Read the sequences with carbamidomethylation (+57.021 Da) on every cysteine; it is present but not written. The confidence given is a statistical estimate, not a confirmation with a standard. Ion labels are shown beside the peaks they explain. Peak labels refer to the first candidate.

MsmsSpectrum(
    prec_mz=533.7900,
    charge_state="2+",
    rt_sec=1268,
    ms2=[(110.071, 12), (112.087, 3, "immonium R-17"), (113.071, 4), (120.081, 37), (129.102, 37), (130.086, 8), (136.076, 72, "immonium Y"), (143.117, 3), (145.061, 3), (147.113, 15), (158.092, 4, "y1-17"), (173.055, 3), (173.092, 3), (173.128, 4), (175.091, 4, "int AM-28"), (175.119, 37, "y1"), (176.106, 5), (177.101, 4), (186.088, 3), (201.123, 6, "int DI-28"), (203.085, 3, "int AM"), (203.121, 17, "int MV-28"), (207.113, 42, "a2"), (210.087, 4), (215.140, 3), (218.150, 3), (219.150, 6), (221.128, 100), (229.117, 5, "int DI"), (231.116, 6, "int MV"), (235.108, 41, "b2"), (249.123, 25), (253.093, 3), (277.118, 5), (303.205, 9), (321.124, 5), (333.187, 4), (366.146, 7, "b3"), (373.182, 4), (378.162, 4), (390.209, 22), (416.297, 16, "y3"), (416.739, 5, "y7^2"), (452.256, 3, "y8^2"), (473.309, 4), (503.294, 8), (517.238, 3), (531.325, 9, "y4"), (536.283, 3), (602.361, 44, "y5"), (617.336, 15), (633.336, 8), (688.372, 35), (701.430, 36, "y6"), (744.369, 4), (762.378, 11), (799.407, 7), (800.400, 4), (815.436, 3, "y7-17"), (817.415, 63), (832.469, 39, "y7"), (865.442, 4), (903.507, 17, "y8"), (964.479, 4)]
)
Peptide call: YAMVADIKR, 0.99
Modifications: none
Formula: C47H79N13O13S
Calculated monoisotopic mass: 1065.5641 Da
Error: +1.3 ppm
Bonds covered: 7 of 8
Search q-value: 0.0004
Order not fixed by the main ion series: I7-K8
Likely interfering peptide: TFEANIGGTR/2 at m/z 533.27, with 249.123 b2, 333.187 y3, 378.162 b3, 390.209 y4, 503.294 y5, 617.336 y6, 688.372 y7, 817.415 y8, 964.479 y9

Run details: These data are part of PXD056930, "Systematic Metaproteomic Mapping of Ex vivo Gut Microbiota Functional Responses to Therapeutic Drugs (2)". Sample details: organism: human gut metagenome; material: feces (ex vivo cultured gut microbiota). Enzymatic digestion was performed using trypsin. Note that the data were acquired on Orbitrap Exploris 480 with HCD fragmentation.